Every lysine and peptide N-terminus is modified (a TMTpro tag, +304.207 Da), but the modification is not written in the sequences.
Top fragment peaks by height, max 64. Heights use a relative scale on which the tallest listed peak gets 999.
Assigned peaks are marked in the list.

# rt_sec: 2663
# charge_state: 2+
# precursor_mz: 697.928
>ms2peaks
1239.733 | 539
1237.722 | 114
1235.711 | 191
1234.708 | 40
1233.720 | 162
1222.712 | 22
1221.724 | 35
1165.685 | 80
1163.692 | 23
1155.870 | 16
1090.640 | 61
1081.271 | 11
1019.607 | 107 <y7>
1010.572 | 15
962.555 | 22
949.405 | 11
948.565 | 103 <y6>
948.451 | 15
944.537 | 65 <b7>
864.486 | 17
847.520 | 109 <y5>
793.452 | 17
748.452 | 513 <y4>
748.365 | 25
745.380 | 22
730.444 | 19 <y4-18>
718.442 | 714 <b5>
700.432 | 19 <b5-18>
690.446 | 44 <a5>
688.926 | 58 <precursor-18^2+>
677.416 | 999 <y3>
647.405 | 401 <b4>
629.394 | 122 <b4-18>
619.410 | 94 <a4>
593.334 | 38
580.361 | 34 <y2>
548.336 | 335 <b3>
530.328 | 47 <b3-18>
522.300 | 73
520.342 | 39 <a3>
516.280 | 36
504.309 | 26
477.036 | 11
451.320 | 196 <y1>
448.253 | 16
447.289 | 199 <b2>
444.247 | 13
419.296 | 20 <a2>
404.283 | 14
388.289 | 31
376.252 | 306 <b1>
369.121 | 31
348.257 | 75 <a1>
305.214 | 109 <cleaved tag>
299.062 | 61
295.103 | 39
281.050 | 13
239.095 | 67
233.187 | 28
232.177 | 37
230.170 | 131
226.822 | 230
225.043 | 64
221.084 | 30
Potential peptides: {"AATVAPEK": "99%"}
Modified residues: only the fixed ones
Explained intensity: 66%
Order taken from the database: none

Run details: The peptides come from proteins digested with trypsin. The measurements were made on Orbitrap Fusion Lumos.